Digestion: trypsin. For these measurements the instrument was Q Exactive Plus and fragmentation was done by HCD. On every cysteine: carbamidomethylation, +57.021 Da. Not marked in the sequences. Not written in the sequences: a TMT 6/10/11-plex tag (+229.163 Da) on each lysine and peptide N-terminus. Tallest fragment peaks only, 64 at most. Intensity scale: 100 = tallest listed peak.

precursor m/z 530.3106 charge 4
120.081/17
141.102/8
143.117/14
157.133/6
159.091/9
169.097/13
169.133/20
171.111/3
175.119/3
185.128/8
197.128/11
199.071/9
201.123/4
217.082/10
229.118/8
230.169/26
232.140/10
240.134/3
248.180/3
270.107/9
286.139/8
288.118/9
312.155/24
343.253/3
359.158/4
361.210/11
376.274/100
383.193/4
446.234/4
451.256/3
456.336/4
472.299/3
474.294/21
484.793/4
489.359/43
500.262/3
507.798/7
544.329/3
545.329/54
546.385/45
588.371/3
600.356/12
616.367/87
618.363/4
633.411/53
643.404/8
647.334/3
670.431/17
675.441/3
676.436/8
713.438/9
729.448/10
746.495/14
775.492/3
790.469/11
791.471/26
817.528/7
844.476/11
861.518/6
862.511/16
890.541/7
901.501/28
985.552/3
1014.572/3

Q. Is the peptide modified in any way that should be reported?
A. Negative.

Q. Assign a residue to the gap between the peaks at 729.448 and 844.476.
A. That is a gap of 115.028, so it matches aspartate (D) (residue mass 115.027).

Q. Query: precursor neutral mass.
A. 2117.213 Da, obtained as 4 × (m/z − 1.00728).

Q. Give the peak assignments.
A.
mz,ion
376.274,y1
616.367,b4
545.329,b3
633.411,y4
546.385,y3
489.359,y2
901.501,b7
230.169,intact tag
474.294,b2
746.495,y5
143.117,internal-GI-CO
600.356,y10-H2O^2+
844.476,b6
361.210,b1
729.448,b5
217.082,internal-DT
288.118,internal-DTA
199.071,internal-DT-H2O
270.107,internal-DTA-H2O
185.128,internal-LA
286.139,internal-LDG
229.118,internal-LD
817.528,y6
157.133,internal-LA-CO
201.123,internal-LS
171.111,internal-GI
588.371,a4
1014.572,b8

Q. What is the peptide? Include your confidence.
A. MLAALDGIDTAALSGLK
How sure: high
Next best: n/a

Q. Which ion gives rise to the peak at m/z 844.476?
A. The identity of the m/z 844.476 peak is b6: the first 6 residues (MLAALD), charge 1+.

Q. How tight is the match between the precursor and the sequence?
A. The error is -1.8 ppm relative to the theoretical m/z of 530.3116.

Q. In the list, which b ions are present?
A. b1, b2, b3, b4, b5, b6, b7 and b8.